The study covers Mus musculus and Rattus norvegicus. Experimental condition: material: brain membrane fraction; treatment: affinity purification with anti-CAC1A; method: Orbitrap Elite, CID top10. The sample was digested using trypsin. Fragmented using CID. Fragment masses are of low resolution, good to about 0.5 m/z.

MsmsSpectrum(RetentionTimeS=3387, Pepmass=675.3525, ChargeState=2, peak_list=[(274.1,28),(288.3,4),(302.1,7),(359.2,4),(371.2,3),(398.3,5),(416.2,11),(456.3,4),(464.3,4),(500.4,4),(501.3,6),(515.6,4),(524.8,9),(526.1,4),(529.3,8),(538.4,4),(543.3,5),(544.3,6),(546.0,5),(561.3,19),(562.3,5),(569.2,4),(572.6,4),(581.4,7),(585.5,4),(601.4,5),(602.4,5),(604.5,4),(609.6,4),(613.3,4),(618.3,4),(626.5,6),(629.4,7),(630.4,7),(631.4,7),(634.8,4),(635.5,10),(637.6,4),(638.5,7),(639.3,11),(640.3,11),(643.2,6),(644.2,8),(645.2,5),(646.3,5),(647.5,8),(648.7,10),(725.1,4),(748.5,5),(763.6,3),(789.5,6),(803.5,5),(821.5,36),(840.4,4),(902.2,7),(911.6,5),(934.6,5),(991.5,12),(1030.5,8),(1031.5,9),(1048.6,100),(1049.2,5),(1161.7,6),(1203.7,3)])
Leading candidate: [Carbamidomethyl]-MIGGLFIYNHK
Chance of being right: 0.65
Close rivals: M[Carbamidomethyl]IGGLFIYNHK (0.25)
The site of the modification is ambiguous.
Neutral mass: 1348.690 Da
Peaks accounted for for the first candidate: {"1048.6": "y9", "821.5": "y6", "274.1": "a2", "561.3": "y4", "991.5": "y8", "416.2": "b4", "524.8": "y9²⁺", "1031.5": "y9-NH3", "529.3": "b5", "1030.5": "y9-H2O", "581.4": "y10²⁺", "302.1": "b2", "501.3": "a5", "789.5": "b7", "1161.7": "y10", "544.3": "y4-NH3", "543.3": "y4-H2O", "562.3": "y4 M+1", "359.2": "b3", "1203.7": "b10"}